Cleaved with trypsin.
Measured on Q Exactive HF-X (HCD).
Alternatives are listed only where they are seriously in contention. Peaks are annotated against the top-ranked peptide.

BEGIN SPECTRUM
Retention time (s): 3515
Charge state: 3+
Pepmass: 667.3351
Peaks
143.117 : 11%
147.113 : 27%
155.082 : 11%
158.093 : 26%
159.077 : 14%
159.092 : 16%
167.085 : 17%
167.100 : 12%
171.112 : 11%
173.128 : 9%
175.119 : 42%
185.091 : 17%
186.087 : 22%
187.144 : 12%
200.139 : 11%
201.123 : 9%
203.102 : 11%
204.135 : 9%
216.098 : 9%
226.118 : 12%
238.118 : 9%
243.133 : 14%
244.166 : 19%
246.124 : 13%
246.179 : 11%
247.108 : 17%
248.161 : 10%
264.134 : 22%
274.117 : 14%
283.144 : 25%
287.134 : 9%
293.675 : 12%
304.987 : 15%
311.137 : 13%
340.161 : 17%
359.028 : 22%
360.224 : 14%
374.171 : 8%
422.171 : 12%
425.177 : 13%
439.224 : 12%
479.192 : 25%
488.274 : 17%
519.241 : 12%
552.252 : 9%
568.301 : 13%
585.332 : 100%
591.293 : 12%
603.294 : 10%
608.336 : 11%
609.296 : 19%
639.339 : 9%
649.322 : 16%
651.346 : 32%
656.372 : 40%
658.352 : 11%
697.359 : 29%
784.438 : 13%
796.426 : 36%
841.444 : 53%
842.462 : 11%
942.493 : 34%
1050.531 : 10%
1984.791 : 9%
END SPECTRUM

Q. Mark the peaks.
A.
mz,ion
147.113,y1 +K
246.179,y2 +V
360.224,y3 +N
488.274,y4 +Q
585.332,y5 +P
656.372,y6 +A
784.438,y7 +Q
841.444,y8 +G
942.493,y9 +T
609.296,b5
568.301,y5-NH3
639.339,y6-NH3
274.117,b2-H2O
422.171,b3-NH3
479.192,b4-NH3
591.293,b5-H2O
264.134,a2
287.134,internal GQT
340.161,internal PQN
439.224,internal PQNV

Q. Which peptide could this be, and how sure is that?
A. QYFGLYGQTTGQAPQNVK
Est. probability: 99%

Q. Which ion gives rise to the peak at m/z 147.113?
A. m/z 147.113 is assigned as y1, that is, the last residue (K), charge 1+.

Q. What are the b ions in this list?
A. b5.

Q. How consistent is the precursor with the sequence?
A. With a calculated m/z of 667.3339, the error comes to +1.8 ppm.